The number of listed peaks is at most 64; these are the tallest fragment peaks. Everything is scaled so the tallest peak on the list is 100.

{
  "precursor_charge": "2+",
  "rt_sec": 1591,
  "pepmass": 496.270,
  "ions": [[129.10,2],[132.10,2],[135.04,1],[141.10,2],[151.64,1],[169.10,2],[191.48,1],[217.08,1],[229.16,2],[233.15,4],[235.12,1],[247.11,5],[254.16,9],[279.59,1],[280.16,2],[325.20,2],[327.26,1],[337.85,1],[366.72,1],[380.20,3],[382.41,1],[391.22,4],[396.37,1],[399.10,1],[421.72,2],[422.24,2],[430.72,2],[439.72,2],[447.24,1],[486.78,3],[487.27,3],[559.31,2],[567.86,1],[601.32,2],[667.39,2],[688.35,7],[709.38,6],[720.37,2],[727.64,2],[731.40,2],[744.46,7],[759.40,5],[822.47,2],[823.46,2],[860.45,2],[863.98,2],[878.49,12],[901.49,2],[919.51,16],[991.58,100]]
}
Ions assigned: 132.10 -> y1+ +L | 233.15 -> y2+ +T | 601.32 -> y6+ | 254.16 -> b2+ +RP | 391.22 -> b3+ +H | 559.31 -> b5+ +PA | 280.16 -> b5++ | 688.35 -> b6+ +E | 759.40 -> b7+ +A | 380.20 -> b7++ | 860.45 -> b8+ +T | 430.72 -> b8++ | 720.37 -> y7-H2O+ | 421.72 -> b8-H2O++ | 731.40 -> a7+ | 487.27 -> precursor-H2O++
Sequences that fit: {"RPHPAEATL": "99%"}
Modifications: none; Formula: C43H70N14O13; Monoisotopic mass: 990.5247 Da; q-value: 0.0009; Protein match: UBX domain-containing protein 11 (UBXN11, Q5T124); Observed mass: 990.525 Da; Stretches of unproven order: R1-P2, P4-A5

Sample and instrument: Species of origin: Homo sapiens. The sample: material: primary tumor tissue (colon); clinical group: colorectal adenocarcinoma; extract: HLA class I peptides (W6/32 immunoprecipitation). Take into account that no protease digestion was applied to these peptides. Measured on Orbitrap Ascend.